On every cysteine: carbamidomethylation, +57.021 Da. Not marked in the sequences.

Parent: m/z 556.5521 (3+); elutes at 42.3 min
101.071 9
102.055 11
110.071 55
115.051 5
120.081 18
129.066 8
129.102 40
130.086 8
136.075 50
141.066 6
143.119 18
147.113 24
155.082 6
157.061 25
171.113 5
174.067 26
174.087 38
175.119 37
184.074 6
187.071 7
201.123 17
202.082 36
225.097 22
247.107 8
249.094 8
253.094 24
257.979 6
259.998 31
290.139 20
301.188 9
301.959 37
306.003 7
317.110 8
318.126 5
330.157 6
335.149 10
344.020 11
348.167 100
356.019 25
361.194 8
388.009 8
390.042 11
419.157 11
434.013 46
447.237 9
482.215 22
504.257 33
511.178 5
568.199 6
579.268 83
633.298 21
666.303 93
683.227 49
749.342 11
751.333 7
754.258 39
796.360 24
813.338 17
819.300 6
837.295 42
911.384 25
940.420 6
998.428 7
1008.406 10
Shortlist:
* HDEEGDATM[Oxidation]SPFCR, probability 0.99
Modified residues: oxidation on M9 | Monoisotopic mass: 1666.6352 Da | Error: -0.4 ppm | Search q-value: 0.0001 | Observed mass: 1666.634 Da
Identified fragments:
101.071 9 n/a
102.055 11 immonium E
110.071 55 immonium H
115.051 5 n/a
120.081 18 immonium F
129.066 8 n/a
129.102 40 n/a
130.086 8 n/a
136.075 50 n/a
141.066 6 n/a
143.119 18 n/a
147.113 24 n/a
155.082 6 n/a
157.061 25 n/a
171.113 5 n/a
174.067 26 n/a
174.087 38 n/a
175.119 37 y1
184.074 6 n/a
187.071 7 internal EG
201.123 17 n/a
202.082 36 n/a
225.097 22 a2
247.107 8 n/a
249.094 8 n/a
253.094 24 b2
257.979 6 n/a
259.998 31 n/a
290.139 20 y4++
301.188 9 n/a
301.959 37 n/a
306.003 7 n/a
317.110 8 n/a
318.126 5 y2-NH3
330.157 6 n/a
335.149 10 y2
344.020 11 n/a
348.167 100 n/a
356.019 25 n/a
361.194 8 n/a
388.009 8 n/a
390.042 11 n/a
419.157 11 b8-H2O++
434.013 46 n/a
447.237 9 n/a
482.215 22 y3
504.257 33 n/a
511.178 5 b4
568.199 6 b5
579.268 83 y4
633.298 21 n/a
666.303 93 y5
683.227 49 b6
749.342 11 y6-CH4SO
751.333 7 n/a
754.258 39 b7
796.360 24 n/a
813.338 17 y6
819.300 6 n/a
837.295 42 b8-H2O
911.384 25 n/a
940.420 6 n/a
998.428 7 n/a
1008.406 10 n/a

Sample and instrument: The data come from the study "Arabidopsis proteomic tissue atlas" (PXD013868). Sample origin: Arabidopsis thaliana. Recorded for this sample: strain: Columbia-0; genotype: wild type. The protease here was trypsin. Acquisition: HCD on Q Exactive HF.